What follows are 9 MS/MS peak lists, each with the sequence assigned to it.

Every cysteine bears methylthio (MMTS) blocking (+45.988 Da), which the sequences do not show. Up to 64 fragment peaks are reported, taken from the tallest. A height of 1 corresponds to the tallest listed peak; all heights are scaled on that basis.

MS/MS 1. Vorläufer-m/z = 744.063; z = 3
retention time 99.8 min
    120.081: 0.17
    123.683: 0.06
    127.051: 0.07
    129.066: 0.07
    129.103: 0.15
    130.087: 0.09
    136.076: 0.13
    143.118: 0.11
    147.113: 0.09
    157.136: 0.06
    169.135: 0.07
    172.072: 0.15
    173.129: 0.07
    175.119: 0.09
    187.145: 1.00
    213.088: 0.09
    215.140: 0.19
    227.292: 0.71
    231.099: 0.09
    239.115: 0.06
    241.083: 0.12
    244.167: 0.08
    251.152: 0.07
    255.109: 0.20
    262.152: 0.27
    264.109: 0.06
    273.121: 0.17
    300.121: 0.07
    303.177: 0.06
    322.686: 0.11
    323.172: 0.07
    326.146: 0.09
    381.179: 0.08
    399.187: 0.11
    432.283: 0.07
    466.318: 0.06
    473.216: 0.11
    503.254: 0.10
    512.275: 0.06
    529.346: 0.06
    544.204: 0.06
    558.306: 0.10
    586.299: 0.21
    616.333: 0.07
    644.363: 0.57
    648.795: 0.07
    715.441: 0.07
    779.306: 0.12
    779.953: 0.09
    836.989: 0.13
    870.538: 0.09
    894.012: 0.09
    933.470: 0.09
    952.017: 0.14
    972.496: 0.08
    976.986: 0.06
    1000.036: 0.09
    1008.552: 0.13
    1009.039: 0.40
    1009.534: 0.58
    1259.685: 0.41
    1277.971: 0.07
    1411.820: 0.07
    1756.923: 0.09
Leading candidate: GNTLFSTHIPYELLPDSVVK - fairly high
Mods: none
Bonds covered: 8 of 19
Annotated peaks:
ion	m/z
y6	644.363
y11	1259.685
b3-18	255.109
F immonium	120.081
b3	273.121
y1-18	129.103
b2	172.072
Y immonium	136.076
int. FSTH	473.216
int. PDSV	399.187
y6^2	322.686
int. IPYE	503.254
y1-17	130.087
y1	147.113
y8	870.538
int. STH	326.146
y4	432.283
int. PYELL	616.333
int. PDS	300.121
y3^2	173.129

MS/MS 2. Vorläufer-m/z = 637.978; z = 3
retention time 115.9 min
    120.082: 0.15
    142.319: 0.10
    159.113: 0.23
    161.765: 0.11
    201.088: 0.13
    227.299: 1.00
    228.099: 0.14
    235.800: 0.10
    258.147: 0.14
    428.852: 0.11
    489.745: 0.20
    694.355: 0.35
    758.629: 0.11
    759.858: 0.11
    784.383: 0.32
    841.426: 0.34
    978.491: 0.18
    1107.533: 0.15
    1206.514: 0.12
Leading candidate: GTSVAEIFEHFGESVFR - fairly high
Mods: none
Bonds covered: 5 of 16
Annotated peaks:
ion	m/z
y6	694.355
y7	841.426
y13^2	784.383
y8^2	489.745
y8	978.491
y9	1107.533
F immonium	120.082
b3-18	228.099
int. SVA	258.147
int. AE	201.088

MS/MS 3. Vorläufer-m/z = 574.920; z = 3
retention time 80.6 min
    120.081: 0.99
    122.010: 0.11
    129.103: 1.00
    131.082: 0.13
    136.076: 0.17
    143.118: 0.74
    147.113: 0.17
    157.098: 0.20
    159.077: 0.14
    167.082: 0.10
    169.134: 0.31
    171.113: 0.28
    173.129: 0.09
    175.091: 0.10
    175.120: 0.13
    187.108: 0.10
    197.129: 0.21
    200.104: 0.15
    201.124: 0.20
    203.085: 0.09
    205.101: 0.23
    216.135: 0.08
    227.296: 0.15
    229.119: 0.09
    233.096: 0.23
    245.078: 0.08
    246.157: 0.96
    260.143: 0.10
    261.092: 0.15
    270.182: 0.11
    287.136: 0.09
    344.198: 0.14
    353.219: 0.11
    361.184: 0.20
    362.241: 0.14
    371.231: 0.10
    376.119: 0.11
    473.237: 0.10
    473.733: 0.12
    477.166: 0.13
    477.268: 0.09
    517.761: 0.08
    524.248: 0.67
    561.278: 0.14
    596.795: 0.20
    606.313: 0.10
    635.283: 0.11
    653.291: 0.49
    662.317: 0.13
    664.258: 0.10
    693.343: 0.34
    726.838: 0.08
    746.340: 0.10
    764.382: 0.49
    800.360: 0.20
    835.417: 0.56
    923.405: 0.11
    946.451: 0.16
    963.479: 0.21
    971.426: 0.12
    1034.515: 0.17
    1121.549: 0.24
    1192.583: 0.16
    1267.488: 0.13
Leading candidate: MKPVFCGNFEYDAR - high
Mods: only the fixed ones
Bonds covered: 9 of 13
Annotated peaks:
ion	m/z
F immonium	120.081
y2	246.157
y4	524.248
y5	653.291
y6	800.360
y3	361.184
Y immonium	136.076
int. PVF	344.198
y1	175.120
y10	1267.488
y8	971.426
b8	923.405
y5-18	635.283
b2	260.143
int. PVFCGN	664.258

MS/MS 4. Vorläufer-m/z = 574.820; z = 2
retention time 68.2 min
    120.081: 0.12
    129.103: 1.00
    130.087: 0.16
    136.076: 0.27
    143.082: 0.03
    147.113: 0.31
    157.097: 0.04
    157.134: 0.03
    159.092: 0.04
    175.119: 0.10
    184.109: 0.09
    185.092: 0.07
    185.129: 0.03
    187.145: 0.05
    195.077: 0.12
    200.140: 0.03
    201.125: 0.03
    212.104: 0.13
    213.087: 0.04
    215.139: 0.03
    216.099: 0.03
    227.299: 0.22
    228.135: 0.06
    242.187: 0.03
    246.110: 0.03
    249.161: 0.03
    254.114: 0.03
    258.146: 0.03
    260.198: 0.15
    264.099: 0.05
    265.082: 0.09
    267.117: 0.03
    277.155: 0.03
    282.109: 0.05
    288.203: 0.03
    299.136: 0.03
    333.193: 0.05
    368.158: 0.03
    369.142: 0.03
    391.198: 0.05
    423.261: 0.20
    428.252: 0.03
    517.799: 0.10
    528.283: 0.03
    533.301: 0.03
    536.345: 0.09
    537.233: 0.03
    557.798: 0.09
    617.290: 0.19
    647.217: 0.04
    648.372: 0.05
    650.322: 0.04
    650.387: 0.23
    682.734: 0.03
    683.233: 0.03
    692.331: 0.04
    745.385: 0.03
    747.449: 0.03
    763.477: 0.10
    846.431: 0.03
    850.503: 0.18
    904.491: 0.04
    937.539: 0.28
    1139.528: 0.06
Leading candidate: NPSSLNLYLK - high
Mods: none
Bonds covered: 9 of 9
Annotated peaks:
ion	m/z
y1-18	129.103
y1	147.113
y8	937.539
Y immonium	136.076
y5	650.387
y3	423.261
y7	850.503
y1-17	130.087
y2	260.198
b2	212.104
b2-17	195.077
y9^2	517.799
y6	763.477
a2	184.109
y4	536.345
int. PS	185.092
int. LN	228.135
b3-17	282.109
int. NLY	391.198
int. PS-28	157.097
y2-18	242.187
int. LY	277.155
b4-17	369.142
int. LY-28	249.161
int. SLNL	428.252
b3	299.136
b4-18	368.158
int. SL	201.125
int. LN-28	200.140

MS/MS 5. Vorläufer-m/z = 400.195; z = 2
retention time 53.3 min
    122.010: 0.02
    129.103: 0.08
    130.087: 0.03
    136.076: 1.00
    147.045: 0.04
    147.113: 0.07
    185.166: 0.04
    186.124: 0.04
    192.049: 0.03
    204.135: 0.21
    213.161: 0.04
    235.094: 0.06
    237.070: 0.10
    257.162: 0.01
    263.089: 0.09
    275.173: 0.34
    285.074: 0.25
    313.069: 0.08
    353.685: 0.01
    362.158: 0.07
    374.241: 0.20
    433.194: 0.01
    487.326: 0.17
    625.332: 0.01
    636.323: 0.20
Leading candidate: YCIVAGK - high
Mods: only the fixed ones
Bonds covered: 6 of 6
Annotated peaks:
ion	m/z
Y immonium	136.076
y3	275.173
a2	285.074
y2	204.135
y6	636.323
y4	374.241
y5	487.326
int. CI	263.089
b2	313.069
y1-18	129.103
y1	147.113
int. CIV	362.158
int. CI-28	235.094
int. IV	213.161
y2-18	186.124
int. IV-28	185.166
y1-17	130.087
y3-18	257.162
int. CIVA	433.194

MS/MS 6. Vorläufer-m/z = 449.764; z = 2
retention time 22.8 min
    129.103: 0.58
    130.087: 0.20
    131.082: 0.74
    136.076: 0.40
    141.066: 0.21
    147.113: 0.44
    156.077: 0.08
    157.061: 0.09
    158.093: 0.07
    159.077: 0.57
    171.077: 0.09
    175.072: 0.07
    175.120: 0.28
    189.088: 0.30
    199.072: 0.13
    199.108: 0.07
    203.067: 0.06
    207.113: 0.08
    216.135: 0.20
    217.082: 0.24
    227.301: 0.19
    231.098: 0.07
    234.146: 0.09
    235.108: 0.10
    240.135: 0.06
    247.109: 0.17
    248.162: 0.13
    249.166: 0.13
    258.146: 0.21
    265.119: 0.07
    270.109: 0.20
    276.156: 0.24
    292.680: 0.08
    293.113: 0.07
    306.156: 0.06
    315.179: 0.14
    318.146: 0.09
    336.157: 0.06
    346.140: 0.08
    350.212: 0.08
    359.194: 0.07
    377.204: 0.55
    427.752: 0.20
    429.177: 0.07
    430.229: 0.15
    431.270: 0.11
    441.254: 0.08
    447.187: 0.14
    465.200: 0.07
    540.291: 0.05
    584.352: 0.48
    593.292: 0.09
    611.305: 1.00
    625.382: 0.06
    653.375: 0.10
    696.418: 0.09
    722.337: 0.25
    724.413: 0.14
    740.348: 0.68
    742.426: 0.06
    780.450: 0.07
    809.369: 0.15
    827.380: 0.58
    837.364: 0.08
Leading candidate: TGRPQIAR - fairly high
Mods: none
Bonds covered: 5 of 7
Annotated peaks:
ion	m/z
a2	131.082
b2	159.077
y5	584.352
y1	175.120
b2-18	141.066
b7	724.413
b3	315.179
b6	653.375
a7	696.418
precursor-17^2	441.254
y5^2	292.680
y1-17	158.093
y7-17	780.450
a6	625.382
b5	540.291

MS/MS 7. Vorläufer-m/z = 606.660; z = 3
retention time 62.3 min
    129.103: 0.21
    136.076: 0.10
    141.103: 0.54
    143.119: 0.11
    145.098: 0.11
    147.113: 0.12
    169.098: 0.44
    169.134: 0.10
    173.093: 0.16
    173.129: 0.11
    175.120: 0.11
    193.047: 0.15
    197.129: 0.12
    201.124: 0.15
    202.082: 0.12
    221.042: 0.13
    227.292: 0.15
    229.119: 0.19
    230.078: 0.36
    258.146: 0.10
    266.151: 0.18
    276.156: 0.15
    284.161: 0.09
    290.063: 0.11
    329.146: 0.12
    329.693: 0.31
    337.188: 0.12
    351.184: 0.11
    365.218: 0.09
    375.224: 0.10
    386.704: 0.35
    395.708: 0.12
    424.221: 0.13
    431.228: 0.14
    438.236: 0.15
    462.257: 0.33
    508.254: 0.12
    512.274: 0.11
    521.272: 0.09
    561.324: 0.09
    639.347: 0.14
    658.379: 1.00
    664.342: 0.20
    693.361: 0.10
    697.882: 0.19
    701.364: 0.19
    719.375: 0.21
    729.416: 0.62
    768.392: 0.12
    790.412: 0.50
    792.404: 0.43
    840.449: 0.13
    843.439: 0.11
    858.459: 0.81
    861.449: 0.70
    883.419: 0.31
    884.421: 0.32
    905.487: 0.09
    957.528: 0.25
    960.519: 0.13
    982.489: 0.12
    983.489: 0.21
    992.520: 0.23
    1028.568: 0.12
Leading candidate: APPASPPTAAVEAPVSVEK - fairly high
Mods: none
Bonds covered: 16 of 18
Annotated peaks:
ion	m/z
y6	658.379
y8	858.459
b10	861.449
y7	729.416
a2	141.103
b9	790.412
b2	169.098
y4	462.257
y6^2	329.693
y9	957.528
y1-18	129.103
b8	719.375
y14^2	697.882
int. VE	229.119
b8-18	701.364
b3	266.151
int. TA	173.093
int. VE-28	201.124
int. PPTAA	438.236
y2	276.156
y8-18	840.449
b11	960.519
b5	424.221
y10	1028.568
int. PV	197.129
y1	147.113
b4	337.188
int. PVSVE	512.274
int. TA-28	145.098
b10-18	843.439
int. PV-28	169.134
y2-18	258.146
y3	375.224
int. PVS	284.161
y5	561.324
b6	521.272

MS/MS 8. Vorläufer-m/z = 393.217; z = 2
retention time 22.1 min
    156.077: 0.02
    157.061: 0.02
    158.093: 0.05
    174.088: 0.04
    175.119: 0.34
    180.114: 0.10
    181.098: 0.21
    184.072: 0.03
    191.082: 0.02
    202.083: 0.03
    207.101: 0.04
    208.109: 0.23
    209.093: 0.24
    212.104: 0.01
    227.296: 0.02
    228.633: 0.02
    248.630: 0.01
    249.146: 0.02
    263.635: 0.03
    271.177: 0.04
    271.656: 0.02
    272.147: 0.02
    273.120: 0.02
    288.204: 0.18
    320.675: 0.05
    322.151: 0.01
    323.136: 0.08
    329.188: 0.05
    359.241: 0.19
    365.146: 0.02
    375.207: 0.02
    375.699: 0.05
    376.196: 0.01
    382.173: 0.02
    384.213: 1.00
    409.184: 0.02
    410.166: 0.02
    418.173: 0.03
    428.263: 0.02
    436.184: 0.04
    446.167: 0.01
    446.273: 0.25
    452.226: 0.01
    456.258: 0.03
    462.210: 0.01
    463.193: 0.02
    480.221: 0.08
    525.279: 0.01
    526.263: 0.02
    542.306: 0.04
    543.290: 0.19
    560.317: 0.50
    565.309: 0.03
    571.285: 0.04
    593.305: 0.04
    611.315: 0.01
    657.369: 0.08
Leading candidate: QPNSAIR - high
Mods: none
Bonds covered: 6 of 6
Annotated peaks:
ion	m/z
precursor-18^2	384.213
y5	560.317
y1	175.119
y4	446.273
b2-17	209.093
b2-18	208.109
y5-17	543.290
y3	359.241
y2	288.204
b3-17	323.136
y6	657.369
b5-18	480.221
y6^2	329.188
y1-17	158.093
y6-17^2	320.675
int. NS-28	174.088
y2-17	271.177
y5-18	542.306
b6-18	593.305
int. NS-18	184.072
int. NS	202.083
int. NSA	273.120
y4-18	428.263
b4-18	409.184
y5-17^2	272.147
b4-17	410.166
y5-18^2	271.656
b3-18	322.151
int. PN	212.104
b6	611.315

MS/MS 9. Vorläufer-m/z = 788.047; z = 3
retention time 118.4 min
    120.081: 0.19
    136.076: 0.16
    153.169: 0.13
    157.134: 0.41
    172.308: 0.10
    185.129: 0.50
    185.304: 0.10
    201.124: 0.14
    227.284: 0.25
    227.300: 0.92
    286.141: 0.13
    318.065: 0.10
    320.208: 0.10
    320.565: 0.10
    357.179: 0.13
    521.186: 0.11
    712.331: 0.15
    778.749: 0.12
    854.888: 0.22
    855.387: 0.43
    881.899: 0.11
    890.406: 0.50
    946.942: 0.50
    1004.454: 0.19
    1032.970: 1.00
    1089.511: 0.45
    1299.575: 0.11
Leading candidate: LAIGDLATQYFADRDIFCAGR - fairly high
Mods: only the fixed ones
Bonds covered: 7 of 20
Annotated peaks:
ion	m/z
y18^2	1032.970
y15^2	890.406
b2	185.129
y16^2	946.942
y19^2	1089.511
y14^2 iso1	855.387
a2	157.134
y14^2	854.888
y17^2	1004.454
F immonium	120.081
Y immonium	136.076
y6	712.331
int. AIGD	357.179
int. IGD	286.141
y11-17	1299.575
y15-17^2	881.899

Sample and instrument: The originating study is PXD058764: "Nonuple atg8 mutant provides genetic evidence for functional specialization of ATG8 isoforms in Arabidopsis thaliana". Species of origin: Arabidopsis thaliana. The study tests whether the nine ATG8 isoforms of Arabidopsis thaliana have specialised functions, using a nonuple atg8 mutant complemented with single isoforms. Proximity labelling proteomics (TurboID fused to ATG8A or ATG8H, with TurboID alone as control) in seedlings under nitrogen starvation or control medium identifies isoform-specific interactors. Experimental condition: strain: Col-0; material: seedlings, 7-day-old; extract: streptavidin pull-down of biotinylated proteins, on-bead trypsin digest. The proteins had been digested by trypsin. Fragmentation by HCD; spectra measured on Orbitrap Exploris 480.